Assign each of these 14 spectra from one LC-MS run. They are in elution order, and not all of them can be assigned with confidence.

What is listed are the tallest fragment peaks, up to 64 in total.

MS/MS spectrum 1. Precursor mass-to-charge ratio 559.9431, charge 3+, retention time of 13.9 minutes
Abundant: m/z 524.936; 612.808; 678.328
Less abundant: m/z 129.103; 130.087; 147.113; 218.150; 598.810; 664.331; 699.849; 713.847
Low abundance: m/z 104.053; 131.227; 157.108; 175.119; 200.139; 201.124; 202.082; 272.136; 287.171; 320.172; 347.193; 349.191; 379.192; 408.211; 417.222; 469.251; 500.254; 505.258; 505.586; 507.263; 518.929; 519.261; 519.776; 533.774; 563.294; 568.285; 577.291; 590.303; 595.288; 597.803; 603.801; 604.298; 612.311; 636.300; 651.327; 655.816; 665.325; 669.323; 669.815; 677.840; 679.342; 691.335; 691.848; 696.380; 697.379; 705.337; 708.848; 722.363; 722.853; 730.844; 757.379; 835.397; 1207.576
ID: RDAGM[Carbamidomethyl]RVAQESAMAK (60%); alternatively [Carbamidomethyl]-RDAGMRVAQESAMAK (10%)
Localization is not certain.
Observed mass: 1676.807 Da
Peak annotations for the leading candidate: 104.053: imm M; 129.103: y1-H2O; 130.087: y1-NH3; 147.113: y1; 200.139: y2-H2O; 201.124: y2-NH3; 218.150: y2; 272.136: b2; 349.191: y3; 507.263: y5; 577.291: b10-H2O^2; 636.300: y6; 665.325: b12^2; 730.844: b13^2; 835.397: y8

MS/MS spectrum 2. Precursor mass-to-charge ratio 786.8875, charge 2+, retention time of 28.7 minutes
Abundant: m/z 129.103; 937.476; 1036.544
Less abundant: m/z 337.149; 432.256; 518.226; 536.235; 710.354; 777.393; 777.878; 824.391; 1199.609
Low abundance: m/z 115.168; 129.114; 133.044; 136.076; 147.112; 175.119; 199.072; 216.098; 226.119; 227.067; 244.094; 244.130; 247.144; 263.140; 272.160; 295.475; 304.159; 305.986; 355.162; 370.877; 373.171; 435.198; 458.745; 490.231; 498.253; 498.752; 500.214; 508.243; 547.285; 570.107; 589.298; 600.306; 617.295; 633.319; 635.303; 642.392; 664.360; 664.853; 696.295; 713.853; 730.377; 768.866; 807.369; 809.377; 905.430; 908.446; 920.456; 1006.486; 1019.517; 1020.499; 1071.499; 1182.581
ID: EDKYVLNYDREK via the M+1 peak (99%)
Modified residues: none; Calculated monoisotopic mass: 1570.7627 Da; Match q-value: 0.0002; Observed mass: 1571.760 Da (M+1 peak)
Peak annotations: 129.103: y1-H2O; 129.114: imm R; 136.076: imm Y; 147.112: y1; 227.067: b2-H2O; 244.130: int(DK); 263.140: int(YV); 355.162: b3-H2O; 373.171: b3; 432.256: y3; 435.198: int(YDR); 508.243: a4; 518.226: b4-H2O; 536.235: b4; 547.285: y4; 600.306: y9^2; 617.295: b5-H2O; 635.303: b5; 664.360: y10^2; 710.354: y5; 730.377: b6-H2O; 777.393: p-H2O^2; 777.878: p-NH3^2; 807.369: y6-NH3; 824.391: y6; 920.456: y7-NH3; 937.476: y7; 1019.517: y8-NH3; 1036.544: y8; 1182.581: y9-NH3; 1199.609: y9

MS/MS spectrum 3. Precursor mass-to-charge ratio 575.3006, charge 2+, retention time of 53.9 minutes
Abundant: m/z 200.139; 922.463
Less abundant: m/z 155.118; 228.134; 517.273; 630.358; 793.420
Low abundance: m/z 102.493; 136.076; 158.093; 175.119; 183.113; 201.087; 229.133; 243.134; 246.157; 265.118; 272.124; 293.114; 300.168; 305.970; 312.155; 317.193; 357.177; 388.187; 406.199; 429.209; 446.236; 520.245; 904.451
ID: [Carbamidomethyl]-GIEYLAEAAR (70%)
Observed mass: 1148.587 Da
Peak annotations: 136.076: imm Y; 158.093: y1-NH3; 175.119: y1; 200.139: a2; 201.087: int(AE); 228.134: b2; 229.133: y2-NH3; 243.134: int(IE); 246.157: y2; 265.118: int(EY-CO); 272.124: int(AEA); 293.114: int(EY); 300.168: y3-NH3; 317.193: y3; 357.177: b3; 388.187: int(IEY-H2O); 406.199: int(IEY); 429.209: y4-NH3; 446.236: y4; 517.273: y5; 520.245: b4; 630.358: y6; 793.420: y7; 922.463: y8

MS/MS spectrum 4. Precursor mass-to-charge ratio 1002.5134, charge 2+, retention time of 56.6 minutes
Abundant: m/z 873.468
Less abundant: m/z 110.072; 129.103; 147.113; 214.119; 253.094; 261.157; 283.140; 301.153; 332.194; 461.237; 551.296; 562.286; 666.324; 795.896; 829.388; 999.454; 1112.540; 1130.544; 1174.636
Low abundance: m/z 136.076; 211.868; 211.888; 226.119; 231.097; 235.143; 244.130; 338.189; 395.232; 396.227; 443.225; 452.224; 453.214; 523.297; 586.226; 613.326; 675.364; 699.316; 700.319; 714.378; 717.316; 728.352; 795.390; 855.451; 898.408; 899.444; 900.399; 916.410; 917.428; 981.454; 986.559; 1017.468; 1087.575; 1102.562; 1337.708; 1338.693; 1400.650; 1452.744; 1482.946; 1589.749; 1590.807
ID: VNSIHDYSTIPTLTEANK via the M+1 peak (99%)
Modified residues: none; Calculated monoisotopic mass: 2002.0007 Da; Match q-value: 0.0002; Observed mass: 2003.012 Da (M+1 peak)
Peak annotations: 110.072: imm H; 129.103: y1-H2O; 136.076: imm Y; 147.113: y1; 214.119: b2; 231.097: int(TE); 244.130: y2-NH3; 253.094: int(HD); 261.157: y2; 283.140: b3-H2O; 301.153: b3; 332.194: y3; 396.227: b4-H2O; 443.225: y4-H2O; 452.224: int(NSIH); 453.214: int(SIHD); 461.237: y4; 523.297: a5; 551.296: b5; 562.286: y5; 613.326: int(PTLTEA); 666.324: b6; 675.364: y6; 795.390: y14^2; 795.896: y14^2 isotope; 829.388: b7; 855.451: y8-H2O; 873.468: y8; 898.408: b8-H2O; 916.410: b8; 986.559: y9; 999.454: b9-H2O; 1017.468: b9; 1102.562: a10; 1112.540: b10-H2O; 1130.544: b10; 1174.636: y11; 1337.708: y12; 1452.744: y13

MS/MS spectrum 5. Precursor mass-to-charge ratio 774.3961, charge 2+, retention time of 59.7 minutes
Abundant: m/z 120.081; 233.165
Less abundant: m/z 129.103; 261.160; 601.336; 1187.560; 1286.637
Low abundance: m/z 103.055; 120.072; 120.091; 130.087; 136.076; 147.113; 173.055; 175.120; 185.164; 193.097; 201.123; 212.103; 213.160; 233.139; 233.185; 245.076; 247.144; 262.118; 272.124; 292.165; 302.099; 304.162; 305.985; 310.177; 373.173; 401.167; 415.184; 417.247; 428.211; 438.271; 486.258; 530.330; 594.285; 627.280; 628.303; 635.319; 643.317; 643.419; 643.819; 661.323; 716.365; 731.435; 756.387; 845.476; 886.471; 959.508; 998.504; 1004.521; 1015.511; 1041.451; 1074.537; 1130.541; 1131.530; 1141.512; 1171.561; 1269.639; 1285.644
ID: FIVGDEIGDYKYK via the M+1 peak (99%)
Modified residues: none; Calculated monoisotopic mass: 1545.7715 Da; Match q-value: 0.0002; Observed mass: 1546.778 Da (M+1 peak)
Peak annotations: 120.081: imm F; 129.103: y1-H2O; 130.087: y1-NH3; 136.076: imm Y; 147.113: y1; 173.055: int(GD); 185.164: int(IV-CO); 213.160: int(IV); 233.165: a2; 245.076: int(DE); 261.160: b2; 272.124: int(VGD); 292.165: y2-H2O; 302.099: int(GDE); 310.177: y2; 401.167: int(VGDE); 415.184: int(GDEI); 417.247: b4; 438.271: y3; 594.285: y10^2; 601.336: y4; 643.317: b6-H2O; 643.819: y11^2; 661.323: b6; 716.365: y5; 756.387: b7-H2O; 886.471: y7; 1015.511: y8; 1130.541: y9; 1187.560: y10; 1286.637: y11

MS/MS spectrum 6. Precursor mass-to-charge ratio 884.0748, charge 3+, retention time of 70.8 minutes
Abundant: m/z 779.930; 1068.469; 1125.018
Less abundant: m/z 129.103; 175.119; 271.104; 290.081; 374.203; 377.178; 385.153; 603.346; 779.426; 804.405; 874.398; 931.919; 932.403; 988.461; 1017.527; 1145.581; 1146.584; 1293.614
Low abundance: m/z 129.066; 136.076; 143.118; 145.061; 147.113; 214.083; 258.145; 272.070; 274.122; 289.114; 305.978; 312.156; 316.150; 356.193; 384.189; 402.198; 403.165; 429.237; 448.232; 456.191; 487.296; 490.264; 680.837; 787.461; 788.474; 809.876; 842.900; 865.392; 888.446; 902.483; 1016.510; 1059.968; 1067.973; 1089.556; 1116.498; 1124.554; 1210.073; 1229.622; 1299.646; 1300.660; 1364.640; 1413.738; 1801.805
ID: GSSGILC[Carbamidomethyl]LDEEESRTPDIQN[Deamidated]C[Carbamidomethyl]LR (90%); alternatively GSSGILC[Carbamidomethyl]LDEEESRTPDIQ[Deamidated]NC[Carbamidomethyl]LR (10%)
Localization is not certain.
Modified residues: carbamidomethylation on C7, deamidation on N20 and carbamidomethylation on C21; Calculated monoisotopic mass: 2649.2010 Da; Observed mass: 2649.203 Da
Peak annotations for the leading candidate: 145.061: b2; 175.119: y1; 214.083: b3-H2O; 258.145: int(SGI); 271.104: b4-H2O; 274.122: int(LC[Carbamidomethyl]); 289.114: b4; 374.203: a5; 384.189: b5-H2O; 402.198: b5; 448.232: y3; 680.837: y11^2; 804.405: y6; 809.876: y13^2; 865.392: y14-H2O^2; 874.398: y14^2; 931.919: y15^2; 988.461: y16^2; 1059.968: y17-NH3^2; 1068.469: y17^2; 1116.498: y18-NH3^2; 1125.018: y18^2; 1210.073: y20^2

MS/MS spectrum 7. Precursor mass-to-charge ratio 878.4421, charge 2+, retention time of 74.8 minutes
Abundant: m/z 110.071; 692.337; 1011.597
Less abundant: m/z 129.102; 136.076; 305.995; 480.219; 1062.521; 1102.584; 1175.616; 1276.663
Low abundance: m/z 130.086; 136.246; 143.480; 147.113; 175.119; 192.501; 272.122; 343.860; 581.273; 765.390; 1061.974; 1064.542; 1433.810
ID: unassigned
Observed mass: 1754.870 Da

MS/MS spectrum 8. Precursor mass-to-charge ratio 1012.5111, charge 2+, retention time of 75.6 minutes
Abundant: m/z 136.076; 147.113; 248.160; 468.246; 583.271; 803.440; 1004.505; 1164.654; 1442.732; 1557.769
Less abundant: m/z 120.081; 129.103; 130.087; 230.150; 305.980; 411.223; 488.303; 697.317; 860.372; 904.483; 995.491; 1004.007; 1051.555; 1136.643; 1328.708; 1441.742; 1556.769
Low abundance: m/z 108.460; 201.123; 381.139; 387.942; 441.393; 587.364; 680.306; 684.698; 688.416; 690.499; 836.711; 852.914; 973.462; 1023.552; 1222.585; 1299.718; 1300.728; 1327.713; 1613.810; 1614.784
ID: RAFIVTDTFLYNN[Deamidated]GYTK (99%)
Modified residues: deamidation on N13; Calculated monoisotopic mass: 2023.0051 Da; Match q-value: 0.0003; Observed mass: 2023.008 Da
Peak annotations: 120.081: imm F; 129.103: y1-H2O; 130.087: y1-NH3; 136.076: imm Y; 147.113: y1; 201.123: int(VT); 230.150: y2-H2O; 248.160: y2; 411.223: y3; 468.246: y4; 488.303: b4; 583.271: y5; 587.364: b5; 688.416: b6; 697.317: y6; 803.440: b7; 860.372: y7; 904.483: b8; 973.462: y8; 1004.007: p-NH3^2; 1004.505: p-NH3^2 isotope; 1051.555: b9; 1136.643: a10; 1164.654: b10; 1327.713: b11; 1328.708: b11 isotope; 1441.742: b12; 1556.769: b13; 1557.769: b13 isotope; 1613.810: b14

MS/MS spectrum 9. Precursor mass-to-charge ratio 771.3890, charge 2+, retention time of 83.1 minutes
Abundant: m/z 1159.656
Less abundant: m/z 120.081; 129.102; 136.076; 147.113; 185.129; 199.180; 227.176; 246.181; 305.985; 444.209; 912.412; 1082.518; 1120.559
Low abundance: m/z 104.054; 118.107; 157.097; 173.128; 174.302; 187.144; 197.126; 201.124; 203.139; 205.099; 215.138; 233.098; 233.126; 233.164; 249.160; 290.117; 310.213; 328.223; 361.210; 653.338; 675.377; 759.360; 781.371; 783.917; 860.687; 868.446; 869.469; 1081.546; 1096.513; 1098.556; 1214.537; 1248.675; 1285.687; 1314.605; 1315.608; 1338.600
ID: LLTMGLMEAGYDVK via the M+1 peak (99%)
Modified residues: none; Calculated monoisotopic mass: 1539.7677 Da; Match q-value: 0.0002; Observed mass: 1540.763 Da (M+1 peak)
Peak annotations: 104.054: imm M; 129.102: y1-H2O; 136.076: imm Y; 147.113: y1; 199.180: a2; 227.176: b2; 246.181: y2; 290.117: int(TMG); 310.213: b3-H2O; 328.223: b3; 361.210: y3; 781.371: y7; 912.412: y8; 1082.518: y10; 1314.605: y12; 1315.608: y12 isotope

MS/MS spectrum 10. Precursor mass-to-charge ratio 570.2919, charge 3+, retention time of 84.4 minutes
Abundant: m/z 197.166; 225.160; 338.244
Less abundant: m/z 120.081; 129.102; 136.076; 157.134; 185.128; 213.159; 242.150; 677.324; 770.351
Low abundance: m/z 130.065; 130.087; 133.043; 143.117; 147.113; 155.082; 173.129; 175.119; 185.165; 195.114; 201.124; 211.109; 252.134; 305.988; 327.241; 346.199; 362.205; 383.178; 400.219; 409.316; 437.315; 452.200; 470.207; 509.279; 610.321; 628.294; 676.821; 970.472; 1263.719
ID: ALGLPPGMSIC[Carbamidomethyl]TFSQK via the M+2 peak (99%)
Modified residues: carbamidomethylation on C11; Calculated monoisotopic mass: 1705.8531 Da; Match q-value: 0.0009; Observed mass: 1707.854 Da (M+2 peak)
Peak annotations: 120.081: imm F; 129.102: y1-H2O; 130.087: y1-NH3; 133.043: imm C(cam); 147.113: y1; 157.134: a2; 185.128: b2; 242.150: b3; 252.134: int(PPG); 362.205: y3; 383.178: int(PPGM); 470.207: int(PPGMS); 509.279: y4; 610.321: y5; 628.294: y11^2; 676.821: y12^2; 677.324: y12^2 isotope; 770.351: y6; 970.472: y8

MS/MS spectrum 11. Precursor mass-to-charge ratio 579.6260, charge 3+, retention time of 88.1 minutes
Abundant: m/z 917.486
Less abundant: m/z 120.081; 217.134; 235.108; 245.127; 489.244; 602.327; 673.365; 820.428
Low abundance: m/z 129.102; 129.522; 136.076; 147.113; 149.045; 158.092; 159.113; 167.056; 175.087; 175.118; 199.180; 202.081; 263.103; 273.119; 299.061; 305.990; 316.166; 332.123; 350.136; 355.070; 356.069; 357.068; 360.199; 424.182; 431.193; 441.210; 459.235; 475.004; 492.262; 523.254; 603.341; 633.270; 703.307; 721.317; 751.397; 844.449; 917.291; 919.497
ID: N[Deamidated]FSVSNAVPFAIEANR (98%)
Modified residues: deamidation on N1; Calculated monoisotopic mass: 1735.8529 Da; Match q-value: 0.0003; Observed mass: 1735.856 Da
Peak annotations: 120.081: imm F; 158.092: y1-NH3; 175.118: y1; 202.081: int(SN); 235.108: a2; 245.127: y4^2; 263.103: b2; 273.119: int(SNA); 316.166: int(PFA); 332.123: b3-H2O; 350.136: b3; 360.199: y3; 431.193: b4-H2O; 489.244: y4; 492.262: y14^3; 602.327: y5; 673.365: y6; 703.307: b7-H2O; 721.317: b7; 820.428: y7; 917.486: y8

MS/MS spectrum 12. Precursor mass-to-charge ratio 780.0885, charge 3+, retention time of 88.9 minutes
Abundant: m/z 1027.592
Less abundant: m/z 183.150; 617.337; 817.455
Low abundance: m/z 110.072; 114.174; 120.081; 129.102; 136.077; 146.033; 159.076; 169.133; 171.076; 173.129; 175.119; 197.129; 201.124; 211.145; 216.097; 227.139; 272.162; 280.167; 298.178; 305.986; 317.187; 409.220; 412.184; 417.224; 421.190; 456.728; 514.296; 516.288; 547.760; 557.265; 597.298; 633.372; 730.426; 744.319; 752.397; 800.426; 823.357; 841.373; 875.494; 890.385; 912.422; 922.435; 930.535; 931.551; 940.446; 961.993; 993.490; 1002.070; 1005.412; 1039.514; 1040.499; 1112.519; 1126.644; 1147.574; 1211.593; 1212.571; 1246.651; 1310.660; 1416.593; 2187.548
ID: TGLPVVHM[Oxidation]C[Carbamidomethyl]TVVPISLTVGANR via the M+1 peak (99%)
Modified residues: oxidation on M8 and carbamidomethylation on C9; Calculated monoisotopic mass: 2336.2345 Da; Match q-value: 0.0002; Observed mass: 2337.244 Da (M+1 peak)
Peak annotations: 110.072: imm H; 159.076: b2; 169.133: int(PV-CO); 173.129: int(TV-CO); 175.119: y1; 183.150: int(LP-CO); 197.129: int(PV); 201.124: int(TV); 211.145: int(LP); 272.162: b3; 280.167: int(PIS-H2O); 298.178: int(PIS); 417.224: y4; 514.296: y10^2; 516.288: y5; 547.760: b10-H2O^2; 597.298: b11-H2O^2; 617.337: y6; 730.426: y7; 800.426: y8-NH3; 817.455: y8; 930.535: y9; 1027.592: y10; 1112.519: b10; 1126.644: y11; 1211.593: b11; 1310.660: b12

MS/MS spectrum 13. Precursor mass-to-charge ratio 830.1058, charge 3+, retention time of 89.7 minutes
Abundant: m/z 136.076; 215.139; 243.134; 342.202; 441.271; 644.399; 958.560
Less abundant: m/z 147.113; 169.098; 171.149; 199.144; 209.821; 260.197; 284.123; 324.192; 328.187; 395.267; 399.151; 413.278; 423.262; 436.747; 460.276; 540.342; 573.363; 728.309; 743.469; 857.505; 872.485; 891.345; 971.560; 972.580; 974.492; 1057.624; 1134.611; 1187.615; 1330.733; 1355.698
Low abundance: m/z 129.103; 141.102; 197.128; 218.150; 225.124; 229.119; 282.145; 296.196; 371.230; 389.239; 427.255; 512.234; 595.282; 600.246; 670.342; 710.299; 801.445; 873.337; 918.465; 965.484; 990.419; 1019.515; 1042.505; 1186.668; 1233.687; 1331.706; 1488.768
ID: ELVVVPTTC[Carbamidomethyl]GTGSEVTNVAIAELK via the M+1 peak (99%)
Modified residues: carbamidomethylation on C9; Calculated monoisotopic mass: 2486.2938 Da; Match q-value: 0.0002; Observed mass: 2487.296 Da (M+1 peak)
Peak annotations: 129.103: y1-H2O; 147.113: y1; 171.149: int(VV-CO); 197.128: int(VP); 199.144: int(VV); 215.139: a2; 225.124: b2-H2O; 229.119: int(EV); 243.134: b2; 260.197: y2; 296.196: int(VVP); 324.192: b3-H2O; 342.202: b3; 371.230: y3-H2O; 389.239: y3; 395.267: int(VVVP); 413.278: a4; 423.262: b4-H2O; 427.255: int(IAEL); 441.271: b4; 460.276: y4; 540.342: b5; 573.363: y5; 644.399: y6; 743.469: y7; 857.505: y8; 958.560: y9; 965.484: y19-H2O^2; 974.492: y19^2; 1057.624: y10; 1186.668: y11; 1330.733: y13

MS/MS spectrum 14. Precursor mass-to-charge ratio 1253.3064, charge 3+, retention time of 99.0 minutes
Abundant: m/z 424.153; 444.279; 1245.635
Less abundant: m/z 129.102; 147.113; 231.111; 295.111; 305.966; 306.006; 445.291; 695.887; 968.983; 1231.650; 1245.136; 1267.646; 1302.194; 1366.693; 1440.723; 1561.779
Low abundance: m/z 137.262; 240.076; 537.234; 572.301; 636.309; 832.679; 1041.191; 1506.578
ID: FM[Oxidation]EIVNKFEIPVIEDNPYGDLRFEGETLPSLK via the M+2 peak (45%); alternatively FM[Oxidation]EIVNKFEIPVIEDN[Deamidated]PYGDLRFEGETLPSLK via the M+1 peak (15%)
The extra dalton could be deamidation or an isotope peak.
Observed mass: 3756.897 Da (M+2 peak)
Peak annotations for the leading candidate: 129.102: y1-H2O; 147.113: y1; 231.111: b2-CH4SO; 295.111: b2; 424.153: b3; 444.279: y4; 537.234: b4; 636.309: b5; 1245.136: y22^2; 1245.635: y22^2 isotope; 1267.646: b10

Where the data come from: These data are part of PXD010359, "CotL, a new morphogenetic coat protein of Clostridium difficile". Derived from Clostridioides difficile 630. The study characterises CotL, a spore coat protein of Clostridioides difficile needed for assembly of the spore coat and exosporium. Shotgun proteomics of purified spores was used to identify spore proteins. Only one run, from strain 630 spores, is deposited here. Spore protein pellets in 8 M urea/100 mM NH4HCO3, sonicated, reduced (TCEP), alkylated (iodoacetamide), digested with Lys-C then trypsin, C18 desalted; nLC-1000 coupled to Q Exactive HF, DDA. Experimental condition: strain: 630; material: spores; extract: total spore proteins, urea 8 M. The proteins had been digested by trypsin. Recorded with HCD fragmentation (instrument: Q Exactive HF).